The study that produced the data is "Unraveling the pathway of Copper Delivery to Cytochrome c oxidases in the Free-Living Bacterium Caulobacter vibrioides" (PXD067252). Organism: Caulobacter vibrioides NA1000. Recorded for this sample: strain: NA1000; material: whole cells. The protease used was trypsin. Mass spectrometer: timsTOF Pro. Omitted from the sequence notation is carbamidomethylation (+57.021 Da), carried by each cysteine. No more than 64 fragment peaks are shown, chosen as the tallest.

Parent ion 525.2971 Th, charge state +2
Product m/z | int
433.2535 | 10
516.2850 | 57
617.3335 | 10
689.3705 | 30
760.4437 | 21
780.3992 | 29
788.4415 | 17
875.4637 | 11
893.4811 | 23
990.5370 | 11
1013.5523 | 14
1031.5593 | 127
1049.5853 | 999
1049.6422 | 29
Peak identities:
* 617.3335 = y6
* 780.3992 = y7 +Y
* 893.4811 = y8 +L
* 433.2535 = b3 +RLY
* 689.3705 = b6 +QAG
* 788.4415 = b7 +V
* 875.4637 = b8 +S
* 760.4437 = a7
* 516.2850 = parent-H2O 2+
* 1049.5853 = parent
Rank 1: RLYQAGVSR
Est. probability: 0.90
Modifications: none | Cleavages seen: 6 of 8 | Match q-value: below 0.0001 | Species: Caulobacter vibrioides